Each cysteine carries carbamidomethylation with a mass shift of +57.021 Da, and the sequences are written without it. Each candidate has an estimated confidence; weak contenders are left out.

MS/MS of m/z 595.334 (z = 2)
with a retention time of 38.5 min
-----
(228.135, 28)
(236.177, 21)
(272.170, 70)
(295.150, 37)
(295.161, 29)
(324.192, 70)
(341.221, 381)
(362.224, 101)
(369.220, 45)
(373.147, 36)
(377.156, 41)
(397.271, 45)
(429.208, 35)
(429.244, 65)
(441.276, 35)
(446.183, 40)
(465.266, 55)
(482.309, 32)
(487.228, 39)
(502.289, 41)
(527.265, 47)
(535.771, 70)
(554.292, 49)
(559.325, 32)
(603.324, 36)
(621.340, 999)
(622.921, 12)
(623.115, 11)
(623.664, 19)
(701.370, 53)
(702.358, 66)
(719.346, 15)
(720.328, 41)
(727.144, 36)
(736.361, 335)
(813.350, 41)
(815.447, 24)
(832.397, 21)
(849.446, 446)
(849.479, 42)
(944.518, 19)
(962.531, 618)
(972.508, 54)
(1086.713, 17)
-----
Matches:
#1 NILLDPYSVR, 0.90
Molecular formula: C54H88N14O16 | Calculated monoisotopic mass: 1188.6503 Da | Matched intensity: 68% | Cleavages seen: 4 of 9 | Source protein: Lipoprotein (BruAb1_0813, Q57DV4) | Residues: 47-56
Matched peaks: 621.340 [y(5)], 962.531 [y(8)], 849.446 [y(7)], 341.221 [b(3)], 736.361 [y(6)], 324.192 [b(3)-NH3], 603.324 [y(5)-H2O], 228.135 [b(2)], 944.518 [y(8)-H2O], 719.346 [y(6)-NH3]

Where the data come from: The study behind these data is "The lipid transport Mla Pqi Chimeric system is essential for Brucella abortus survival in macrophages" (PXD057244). The sample was prepared from Brucella abortus. Sample conditions: material: cell lysate; extract: Strep-tag affinity pull-down of MpcA (MagStrep XT beads). Digestion of the proteins employed trypsin. Analysis was carried out on timsTOF Pro.